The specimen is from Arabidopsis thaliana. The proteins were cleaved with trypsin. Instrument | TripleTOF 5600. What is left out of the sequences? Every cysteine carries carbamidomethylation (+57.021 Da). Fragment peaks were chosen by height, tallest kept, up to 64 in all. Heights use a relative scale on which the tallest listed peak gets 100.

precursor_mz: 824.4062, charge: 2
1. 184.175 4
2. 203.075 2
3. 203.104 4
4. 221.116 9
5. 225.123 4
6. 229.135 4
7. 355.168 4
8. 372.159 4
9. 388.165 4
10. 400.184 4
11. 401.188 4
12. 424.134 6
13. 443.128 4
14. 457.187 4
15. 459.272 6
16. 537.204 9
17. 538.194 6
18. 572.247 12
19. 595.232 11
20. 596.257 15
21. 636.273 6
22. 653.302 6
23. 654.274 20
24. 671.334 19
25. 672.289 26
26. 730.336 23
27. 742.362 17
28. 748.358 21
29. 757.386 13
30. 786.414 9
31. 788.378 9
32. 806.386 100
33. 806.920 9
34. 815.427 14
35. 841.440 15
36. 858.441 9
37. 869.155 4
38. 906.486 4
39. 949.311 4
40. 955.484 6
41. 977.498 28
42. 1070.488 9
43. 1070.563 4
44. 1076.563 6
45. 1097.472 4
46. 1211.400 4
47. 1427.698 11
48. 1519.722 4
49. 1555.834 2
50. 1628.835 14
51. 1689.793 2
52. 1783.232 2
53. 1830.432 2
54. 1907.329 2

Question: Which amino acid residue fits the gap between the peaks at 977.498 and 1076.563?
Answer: They sit 99.065 apart, and that matches valine (V) (residue mass 99.068).

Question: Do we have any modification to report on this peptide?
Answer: No reportable modification.

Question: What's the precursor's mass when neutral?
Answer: 1646.798 Da, from (m/z − 1.00728) × 2.

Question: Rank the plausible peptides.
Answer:
1) DDVELVAVNDPFITT (confidence 99%)

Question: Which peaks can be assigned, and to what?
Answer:
y2-H2O+ 203.104
y2+ 221.116
int(AVND) 400.184
b5+ 572.247
b6-H2O+ 653.302
b6+ 671.334
b7+ 742.362
b8+ 841.440
b9+ 955.484
y9+ 977.498
b10+ 1070.488
y10+ 1076.563
b13+ 1427.698

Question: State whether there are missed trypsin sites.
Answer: Missed sites: 0.

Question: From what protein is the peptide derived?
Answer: Glyceraldehyde-3-phosphate dehydrogenase GAPC2, cytosolic (GAPC2, Q9FX54), residues 28 to 42; it is shared, with other genes numbering 3.

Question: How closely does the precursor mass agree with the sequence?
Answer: The error is -3.7 ppm relative to the theoretical m/z of 824.4092.

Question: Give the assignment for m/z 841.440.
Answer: That peak, m/z 841.440, is b8+: the first 8 residues (DDVELVAV), charge 1+.